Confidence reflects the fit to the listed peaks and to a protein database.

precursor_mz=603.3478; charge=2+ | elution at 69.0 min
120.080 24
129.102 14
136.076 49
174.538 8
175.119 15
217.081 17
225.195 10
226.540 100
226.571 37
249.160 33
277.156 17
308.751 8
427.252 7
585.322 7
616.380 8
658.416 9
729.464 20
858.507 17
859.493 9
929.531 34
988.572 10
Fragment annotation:
m/z 175.119: y1
m/z 858.507: y7
m/z 929.531: y8
m/z 277.156: b2
m/z 249.160: a2
m/z 136.076: Imm-Y
Top hit: IYAVDDLLKR
Assignment confidence: probable
PTMs: none | Monoisotopic mass: 1204.6816 Da | Share of listed intensity explained: 36% | From protein: Endonuclease/exonuclease/phosphatase domain-containing protein (FOMPIDRAFT_1031752, S8E3E1) | Location: 232-241 | Neutral mass: 1204.681 Da | Order taken from the database: I1-Y2, V4-K9

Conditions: Sample from Fomitopsis pinicola. The enzyme used for digestion was trypsin. Instrument used: Orbitrap Exploris 480.